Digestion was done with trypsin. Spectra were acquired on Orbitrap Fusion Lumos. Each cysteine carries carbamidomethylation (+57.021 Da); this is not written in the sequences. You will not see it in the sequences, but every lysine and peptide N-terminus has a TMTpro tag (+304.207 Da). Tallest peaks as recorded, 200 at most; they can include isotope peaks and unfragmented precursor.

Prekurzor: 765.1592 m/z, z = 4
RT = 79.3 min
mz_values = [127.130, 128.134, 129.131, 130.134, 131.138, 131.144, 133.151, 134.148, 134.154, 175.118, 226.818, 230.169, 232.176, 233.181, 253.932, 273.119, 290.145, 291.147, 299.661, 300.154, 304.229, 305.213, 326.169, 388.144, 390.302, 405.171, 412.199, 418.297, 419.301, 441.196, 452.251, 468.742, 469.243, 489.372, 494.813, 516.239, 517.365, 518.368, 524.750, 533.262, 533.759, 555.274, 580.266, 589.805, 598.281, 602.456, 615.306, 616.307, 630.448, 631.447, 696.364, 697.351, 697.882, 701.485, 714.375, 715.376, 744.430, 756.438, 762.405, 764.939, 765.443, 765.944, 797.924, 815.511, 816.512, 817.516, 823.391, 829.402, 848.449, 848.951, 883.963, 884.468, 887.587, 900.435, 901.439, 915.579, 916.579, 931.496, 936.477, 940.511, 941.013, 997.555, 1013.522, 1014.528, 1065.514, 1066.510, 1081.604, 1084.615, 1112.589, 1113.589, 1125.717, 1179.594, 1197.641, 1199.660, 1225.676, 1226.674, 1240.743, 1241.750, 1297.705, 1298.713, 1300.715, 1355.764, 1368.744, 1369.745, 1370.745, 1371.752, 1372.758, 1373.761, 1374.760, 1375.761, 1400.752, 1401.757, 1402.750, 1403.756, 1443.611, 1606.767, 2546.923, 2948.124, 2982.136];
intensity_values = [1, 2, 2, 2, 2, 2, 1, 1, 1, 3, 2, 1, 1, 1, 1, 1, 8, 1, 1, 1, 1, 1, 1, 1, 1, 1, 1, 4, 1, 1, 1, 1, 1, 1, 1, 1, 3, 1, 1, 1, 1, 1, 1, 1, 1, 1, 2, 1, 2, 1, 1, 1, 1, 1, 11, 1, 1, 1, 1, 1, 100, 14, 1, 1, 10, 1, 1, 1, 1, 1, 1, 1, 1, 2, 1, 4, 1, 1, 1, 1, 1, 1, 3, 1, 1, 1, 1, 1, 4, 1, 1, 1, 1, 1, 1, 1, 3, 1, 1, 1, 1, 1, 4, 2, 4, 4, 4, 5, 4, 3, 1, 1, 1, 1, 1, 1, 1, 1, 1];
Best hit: M[Oxidation]EQNLELLATAETW[Trp->Kynurenin]DNGKPIR, tentative, 40%; alternatively another sequence or form, tentative, 60%
Neutral mass: 3056.608 Da
Fragment ions:
* 175.12 = y1
* 494.81 = y6²⁺
* 697.88 = y9²⁺
* 762.41 = y10²⁺
* 797.92 = y11²⁺
* 848.45 = y12²⁺
* 883.96 = y13²⁺
* 940.51 = y14²⁺
* 452.25 = b1
* 823.39 = b4
* 936.48 = b5
* 1065.51 = b6
* 931.50 = y14-H2O²⁺
* 1298.71 = b9-CH4SO
* 305.21 = cleaved tag
* 127.13 = tag reporter
* 128.13 = tag reporter
* 129.13 = tag reporter
* 130.13 = tag reporter
* 131.14 = tag reporter
* 131.14 = tag reporter
* 133.15 = tag reporter
* 134.15 = tag reporter
* 134.15 = tag reporter
* 848.95 = y12²⁺ isotope
* 884.47 = y13²⁺ isotope
* 1066.51 = b6 isotope